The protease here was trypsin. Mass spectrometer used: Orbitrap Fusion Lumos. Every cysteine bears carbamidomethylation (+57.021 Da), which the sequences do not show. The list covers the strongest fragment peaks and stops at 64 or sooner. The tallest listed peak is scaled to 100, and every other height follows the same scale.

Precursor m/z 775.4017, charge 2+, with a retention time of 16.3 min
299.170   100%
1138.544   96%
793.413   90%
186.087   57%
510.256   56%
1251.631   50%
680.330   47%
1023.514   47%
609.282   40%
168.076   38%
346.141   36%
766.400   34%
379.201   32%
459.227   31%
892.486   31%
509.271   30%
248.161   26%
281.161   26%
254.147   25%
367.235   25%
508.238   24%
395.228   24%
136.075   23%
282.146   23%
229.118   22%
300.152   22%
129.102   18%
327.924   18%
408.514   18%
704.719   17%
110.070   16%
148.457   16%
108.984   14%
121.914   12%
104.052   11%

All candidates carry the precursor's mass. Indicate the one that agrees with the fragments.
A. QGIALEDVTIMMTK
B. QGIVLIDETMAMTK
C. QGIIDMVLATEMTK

Option: C; peptide: QGIIDMVLATEMTK.

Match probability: 99%
Peaks accounted for:
m/z 248.161: y2
m/z 379.201: y3
m/z 508.238: y4
m/z 609.282: y5
m/z 680.330: y6
m/z 793.413: y7
m/z 892.486: y8
m/z 1023.514: y9
m/z 1138.544: y10
m/z 1251.631: y11
m/z 186.087: b2
m/z 299.170: b3
m/z 129.102: y1-H2O
m/z 168.076: b2-H2O
m/z 281.161: b3-H2O
m/z 282.146: b3-NH3
m/z 395.228: b4-NH3
m/z 509.271: b5-H2O
m/z 510.256: b5-NH3
m/z 766.400: precursor-H2O 2+
m/z 229.118: internal-ID
m/z 346.141: internal-DMV
m/z 459.227: internal-IDMV
m/z 104.052: imm M